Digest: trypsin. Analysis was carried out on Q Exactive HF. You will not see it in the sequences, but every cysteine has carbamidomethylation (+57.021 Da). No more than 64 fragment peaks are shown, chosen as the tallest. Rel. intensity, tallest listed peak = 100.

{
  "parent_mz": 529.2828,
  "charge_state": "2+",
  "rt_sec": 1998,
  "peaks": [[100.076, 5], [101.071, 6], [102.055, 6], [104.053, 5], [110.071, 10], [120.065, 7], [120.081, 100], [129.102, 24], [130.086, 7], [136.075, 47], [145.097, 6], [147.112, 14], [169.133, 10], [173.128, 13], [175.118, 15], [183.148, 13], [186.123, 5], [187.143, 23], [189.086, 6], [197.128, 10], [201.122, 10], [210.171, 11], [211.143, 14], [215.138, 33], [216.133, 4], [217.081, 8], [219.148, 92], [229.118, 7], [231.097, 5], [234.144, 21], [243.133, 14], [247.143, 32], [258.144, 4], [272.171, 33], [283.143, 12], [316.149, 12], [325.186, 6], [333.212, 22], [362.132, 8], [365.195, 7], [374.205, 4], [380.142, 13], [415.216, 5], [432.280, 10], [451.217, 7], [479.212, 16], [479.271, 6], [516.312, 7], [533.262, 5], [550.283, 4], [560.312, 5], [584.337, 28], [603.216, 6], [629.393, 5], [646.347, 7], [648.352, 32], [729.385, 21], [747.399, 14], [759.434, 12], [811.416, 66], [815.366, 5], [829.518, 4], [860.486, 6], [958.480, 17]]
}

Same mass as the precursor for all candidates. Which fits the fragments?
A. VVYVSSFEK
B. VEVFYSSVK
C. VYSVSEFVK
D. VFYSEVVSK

Answer: D
The matched b and y ions number 2 for A, 4 for B, 2 for C and 8 for D.

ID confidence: near certain, 99%
Fragment annotation: [(120.081, "imm. F"), (219.148, "a2"), (811.416, "y7"), (136.075, "imm. Y"), (247.143, "b2"), (648.352, "y6"), (129.102, "y1-H2O"), (333.212, "y3"), (234.144, "y2"), (958.480, "y8"), (479.212, "int. YSEV"), (147.112, "y1"), (380.142, "int. YSE"), (316.149, "int. SEV"), (201.122, "int. EV-CO"), (432.280, "y4"), (217.081, "int. SE"), (362.132, "int. YSE-H2O"), (130.086, "y1-NH3"), (229.118, "int. EV"), (189.086, "int. SE-CO"), (102.055, "imm. E"), (415.216, "int. SEVV"), (216.133, "y2-H2O")]